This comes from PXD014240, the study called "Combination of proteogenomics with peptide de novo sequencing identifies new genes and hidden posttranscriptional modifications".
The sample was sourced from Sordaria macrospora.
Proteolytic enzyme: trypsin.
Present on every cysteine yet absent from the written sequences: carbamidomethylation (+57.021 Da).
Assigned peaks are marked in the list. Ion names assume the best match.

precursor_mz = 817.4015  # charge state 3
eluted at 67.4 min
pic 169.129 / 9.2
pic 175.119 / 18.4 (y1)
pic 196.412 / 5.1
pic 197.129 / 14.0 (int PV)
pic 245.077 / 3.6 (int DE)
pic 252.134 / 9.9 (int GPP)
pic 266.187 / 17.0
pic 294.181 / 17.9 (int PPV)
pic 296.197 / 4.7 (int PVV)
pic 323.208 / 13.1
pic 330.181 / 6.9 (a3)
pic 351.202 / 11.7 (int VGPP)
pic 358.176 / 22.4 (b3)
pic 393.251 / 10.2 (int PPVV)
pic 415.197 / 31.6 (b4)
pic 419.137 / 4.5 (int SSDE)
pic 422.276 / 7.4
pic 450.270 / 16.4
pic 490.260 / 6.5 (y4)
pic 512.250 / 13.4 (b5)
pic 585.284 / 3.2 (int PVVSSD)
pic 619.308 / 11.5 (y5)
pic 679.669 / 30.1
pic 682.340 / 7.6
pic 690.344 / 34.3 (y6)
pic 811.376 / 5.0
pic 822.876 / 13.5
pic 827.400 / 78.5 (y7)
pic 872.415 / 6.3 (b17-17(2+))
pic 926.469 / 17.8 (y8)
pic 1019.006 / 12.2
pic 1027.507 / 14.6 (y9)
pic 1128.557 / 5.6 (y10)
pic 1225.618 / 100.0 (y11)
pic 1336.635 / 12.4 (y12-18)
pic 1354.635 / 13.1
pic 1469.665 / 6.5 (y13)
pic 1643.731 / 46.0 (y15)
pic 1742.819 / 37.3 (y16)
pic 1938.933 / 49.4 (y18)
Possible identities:
1) (pyro)-QFVGPPVVSSDEPTTVHAETVDR (0.99)
Modifications: cyclisation to pyroglutamate on the N-terminus; Monoisotopic mass: 2449.1761 Da; Error: +2.7 ppm; Share of listed intensity explained: 80%; Backbone bonds with an ion: 15 of 22